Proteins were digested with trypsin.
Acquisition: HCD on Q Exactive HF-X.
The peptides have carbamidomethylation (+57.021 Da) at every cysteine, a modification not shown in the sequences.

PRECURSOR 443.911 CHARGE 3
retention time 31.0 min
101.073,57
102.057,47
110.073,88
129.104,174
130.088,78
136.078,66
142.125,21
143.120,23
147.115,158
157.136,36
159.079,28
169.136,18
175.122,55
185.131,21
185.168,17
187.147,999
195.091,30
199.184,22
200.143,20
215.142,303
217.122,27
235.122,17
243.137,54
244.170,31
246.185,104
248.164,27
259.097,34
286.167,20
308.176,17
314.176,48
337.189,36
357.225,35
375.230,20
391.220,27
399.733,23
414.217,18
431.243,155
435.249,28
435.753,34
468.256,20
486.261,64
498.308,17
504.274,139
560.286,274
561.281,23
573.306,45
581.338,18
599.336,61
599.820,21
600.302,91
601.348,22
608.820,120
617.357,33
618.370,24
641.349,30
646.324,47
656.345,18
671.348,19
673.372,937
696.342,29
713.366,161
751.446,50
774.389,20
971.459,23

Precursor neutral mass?
First m/z − 1.00728, then × 3: 1328.711 Da.

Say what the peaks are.
129.104 (y1-H2O), 713.366 (b6), 147.115 (y1), 504.274 (y4), 608.820 (y10(2+)), 246.185 (y2), 600.302 (y10-NH3(2+)), 130.088 (y1-NH3), 486.261 (y4-H2O), 102.057 (imm. E), 573.306 (y9(2+)), 157.136 (a2), 617.357 (y5), 696.342 (b6-NH3), 599.820 (y10-H2O(2+)), 185.131 (b2), 375.230 (y3)

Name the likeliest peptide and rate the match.
LAREENIEEVK - 0.99

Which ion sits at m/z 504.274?
mz=504.274; ion=y4; description=the last 4 residues (EEVK), charge 1+

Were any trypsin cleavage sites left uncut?
Cleavage did not occur after R3; the total is 1.